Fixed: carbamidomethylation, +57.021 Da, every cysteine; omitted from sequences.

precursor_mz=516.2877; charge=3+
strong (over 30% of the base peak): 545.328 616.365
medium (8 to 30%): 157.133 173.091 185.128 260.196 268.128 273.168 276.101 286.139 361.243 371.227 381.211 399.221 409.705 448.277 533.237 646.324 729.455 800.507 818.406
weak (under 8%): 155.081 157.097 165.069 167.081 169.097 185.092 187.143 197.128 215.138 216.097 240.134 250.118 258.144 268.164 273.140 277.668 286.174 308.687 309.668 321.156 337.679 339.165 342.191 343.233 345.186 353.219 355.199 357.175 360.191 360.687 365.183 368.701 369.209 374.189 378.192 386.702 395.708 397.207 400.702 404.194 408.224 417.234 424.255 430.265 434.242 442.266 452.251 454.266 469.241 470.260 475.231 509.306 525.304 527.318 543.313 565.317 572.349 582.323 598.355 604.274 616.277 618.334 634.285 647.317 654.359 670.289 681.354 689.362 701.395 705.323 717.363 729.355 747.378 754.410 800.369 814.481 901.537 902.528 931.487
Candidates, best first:
#1 M[Oxidation]QKEITALAPSTIK (weak, 50%)
#2 M[Oxidation]QKEITALAPSTLK (weak, 50%)
Neutral mass: 1545.841 Da
Fragment assignments for the first candidate: int(TA-H2O) at 155.081, int(PS-CO) at 157.097, int(AL-CO) at 157.133, int(PS-H2O) at 167.081, int(AP) at 169.097, int(TA) at 173.091, int(PS) at 185.092, int(AL) at 185.128, int(IT-CO) at 187.143, int(IT-H2O) at 197.128, int(IT) at 215.138, int(KE-H2O) at 240.134, int(KE) at 258.144, y2 at 260.196, int(PST-H2O) at 268.128, int(ITA-H2O) at 268.164, y5^2+ at 273.168, b2 at 276.101, int(PST) at 286.139, int(ITA) at 286.174, y6^2+ at 308.687, y3-H2O at 343.233, int(ALAP) at 353.219, int(APST) at 357.175, y3 at 361.243, b6-H2O^2+ at 365.183, int(KEI) at 371.227, b6^2+ at 374.189, int(PSTI) at 399.221, b7-H2O^2+ at 400.702, b3 at 404.194, b7^2+ at 409.705, y4-H2O at 430.265, y9-H2O^2+ at 442.266, y4 at 448.277, b4-CH4SO at 469.241, y5-H2O at 527.318, b4 at 533.237, y5 at 545.328, b5-CH4SO at 582.323, y6-H2O at 598.355, y6 at 616.365, b5 at 646.324, b6-H2O at 729.355, y7 at 729.455, b6 at 747.378, b7-CH4SO at 754.410, b7 at 818.406, y9 at 901.537, b8 at 931.487

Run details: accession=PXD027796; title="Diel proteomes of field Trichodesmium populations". Experimental condition: organism: Trichodesmium; material: colonies of mixed morphology; setting: open ocean surface, subtropical Atlantic; extract: SDS protein extract, tryptic digest. Proteins were cut into peptides with trypsin. Acquisition was done on Q Exactive HF.